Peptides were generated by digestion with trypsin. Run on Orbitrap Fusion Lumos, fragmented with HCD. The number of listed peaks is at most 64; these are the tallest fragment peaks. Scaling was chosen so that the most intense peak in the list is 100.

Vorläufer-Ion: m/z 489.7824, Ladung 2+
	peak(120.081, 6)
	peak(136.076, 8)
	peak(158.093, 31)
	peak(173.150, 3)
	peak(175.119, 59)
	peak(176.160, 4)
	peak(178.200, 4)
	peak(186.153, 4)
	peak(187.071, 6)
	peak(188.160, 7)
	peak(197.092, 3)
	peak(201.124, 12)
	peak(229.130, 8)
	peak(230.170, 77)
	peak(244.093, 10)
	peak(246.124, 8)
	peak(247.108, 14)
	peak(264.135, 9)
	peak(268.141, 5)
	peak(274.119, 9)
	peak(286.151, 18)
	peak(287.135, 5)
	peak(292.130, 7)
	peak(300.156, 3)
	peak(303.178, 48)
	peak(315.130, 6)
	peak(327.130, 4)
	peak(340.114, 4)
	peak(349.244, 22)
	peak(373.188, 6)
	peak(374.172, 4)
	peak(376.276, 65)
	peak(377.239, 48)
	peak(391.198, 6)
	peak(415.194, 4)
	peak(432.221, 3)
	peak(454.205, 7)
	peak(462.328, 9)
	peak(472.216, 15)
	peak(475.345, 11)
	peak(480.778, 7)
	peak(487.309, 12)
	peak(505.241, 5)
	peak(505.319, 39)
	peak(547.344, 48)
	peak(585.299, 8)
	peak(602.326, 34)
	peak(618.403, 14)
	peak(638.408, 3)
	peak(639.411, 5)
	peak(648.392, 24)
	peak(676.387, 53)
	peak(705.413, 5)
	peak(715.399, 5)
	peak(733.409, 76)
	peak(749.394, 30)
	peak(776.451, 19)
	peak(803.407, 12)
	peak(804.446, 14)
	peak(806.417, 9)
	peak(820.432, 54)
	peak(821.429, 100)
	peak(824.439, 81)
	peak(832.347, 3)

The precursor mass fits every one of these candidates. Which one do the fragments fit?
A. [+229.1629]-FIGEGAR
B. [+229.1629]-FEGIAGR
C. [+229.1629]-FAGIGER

A; [+229.1629]-FIGEGAR.

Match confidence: very likely, 95%
Matched peaks: 120.081 = immonium F; 158.093 = y(1)-NH3; 175.119 = y(1); 187.071 = internal GE; 229.130 = y(2)-NH3; 230.170 = intact tag; 244.093 = internal GEG; 286.151 = y(3)-NH3; 300.156 = internal IGE; 303.178 = y(3); 315.130 = internal GEGA; 349.244 = a(1); 377.239 = b(1); 415.194 = y(4)-NH3; 432.221 = y(4); 462.328 = a(2); 472.216 = y(5)-NH3; 480.778 = prec-H2O^2; 547.344 = b(3); 585.299 = y(6)-NH3; 602.326 = y(6); 648.392 = a(4); 676.387 = b(4); 705.413 = a(5); 715.399 = b(5)-H2O; 733.409 = b(5); 776.451 = a(6); 804.446 = b(6)